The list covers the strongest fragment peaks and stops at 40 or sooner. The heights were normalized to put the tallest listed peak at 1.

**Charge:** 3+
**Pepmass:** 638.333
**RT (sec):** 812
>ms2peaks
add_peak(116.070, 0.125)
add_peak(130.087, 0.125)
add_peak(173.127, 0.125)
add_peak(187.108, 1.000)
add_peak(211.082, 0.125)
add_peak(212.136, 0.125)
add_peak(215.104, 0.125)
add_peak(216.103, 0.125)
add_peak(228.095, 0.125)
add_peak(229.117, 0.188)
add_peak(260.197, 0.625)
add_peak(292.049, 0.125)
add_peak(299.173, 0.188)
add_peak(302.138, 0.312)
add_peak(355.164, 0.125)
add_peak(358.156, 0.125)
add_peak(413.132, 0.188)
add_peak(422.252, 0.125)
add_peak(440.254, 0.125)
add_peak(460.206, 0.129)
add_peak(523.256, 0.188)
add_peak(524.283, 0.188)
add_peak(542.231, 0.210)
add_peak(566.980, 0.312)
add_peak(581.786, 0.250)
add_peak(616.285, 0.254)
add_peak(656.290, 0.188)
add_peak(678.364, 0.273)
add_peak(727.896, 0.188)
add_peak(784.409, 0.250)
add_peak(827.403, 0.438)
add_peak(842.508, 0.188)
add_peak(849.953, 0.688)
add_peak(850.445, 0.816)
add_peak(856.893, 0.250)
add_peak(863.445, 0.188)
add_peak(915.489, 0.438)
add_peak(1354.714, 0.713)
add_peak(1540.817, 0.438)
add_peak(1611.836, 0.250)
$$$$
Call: DVSASVPDKVPKDEADLK
ID confidence: probable, 90%
Calculated mass: 1911.9789 Da; Explained intensity: 52%; Cleavages seen: 7 of 17; Observed mass: 1911.977 Da
Identified fragments: y(1)-NH3 at 130.09; a(2) at 187.11; b(2) at 215.10; y(2) at 260.20; b(3) at 302.14; b(4)-H2O at 355.16; internal VPDK at 440.25; b(5) at 460.21; internal PKDEAD at 656.29; b(16)(2+) at 827.40; y(16)(2+) at 849.95; y(8) at 915.49; y(12) at 1354.71; y(14) at 1540.82; y(15) at 1611.84

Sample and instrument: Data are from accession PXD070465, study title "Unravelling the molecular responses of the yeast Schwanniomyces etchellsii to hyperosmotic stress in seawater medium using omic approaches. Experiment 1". The sample: organism: Schwanniomyces etchellsii; strain: CECT 11406; material: yeast cells. The protease used was trypsin. For these measurements the instrument was TripleTOF 6600+.